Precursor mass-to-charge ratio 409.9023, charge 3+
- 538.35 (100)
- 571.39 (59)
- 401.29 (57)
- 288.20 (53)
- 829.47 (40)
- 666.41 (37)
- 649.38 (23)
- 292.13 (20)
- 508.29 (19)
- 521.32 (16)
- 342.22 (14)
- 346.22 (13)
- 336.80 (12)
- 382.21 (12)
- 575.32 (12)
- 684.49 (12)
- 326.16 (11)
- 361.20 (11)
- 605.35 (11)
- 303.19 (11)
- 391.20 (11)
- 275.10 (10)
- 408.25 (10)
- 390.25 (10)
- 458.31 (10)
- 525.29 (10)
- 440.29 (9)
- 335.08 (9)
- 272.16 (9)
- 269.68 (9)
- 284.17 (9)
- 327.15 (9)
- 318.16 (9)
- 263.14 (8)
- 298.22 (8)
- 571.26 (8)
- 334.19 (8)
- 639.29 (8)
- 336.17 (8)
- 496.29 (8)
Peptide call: GIEVYQHLIR
Certainty: 0.99
PTMs: none | Monoisotopic mass: 1226.6772 Da | Precursor mass error: +6.4 ppm | Share of listed intensity explained: 53% | Bond coverage: 5 of 9 | Precursor neutral mass: 1226.685 Da
Peak identities:
263.14  internal VY
269.68  y4²⁺
272.16  a3
288.20  y2
292.13  internal YQ
391.20  internal VYQ
401.29  y3
521.32  y4-NH3
538.35  y4
649.38  y5-NH3
666.41  y5
829.47  y6

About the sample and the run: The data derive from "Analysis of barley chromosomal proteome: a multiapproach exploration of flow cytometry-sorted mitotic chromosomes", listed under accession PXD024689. The sample was sourced from Hordeum vulgare. The sample: strain: Morex. Proteolytic enzyme: trypsin. The mass spectrometer used for acquisition was maXis.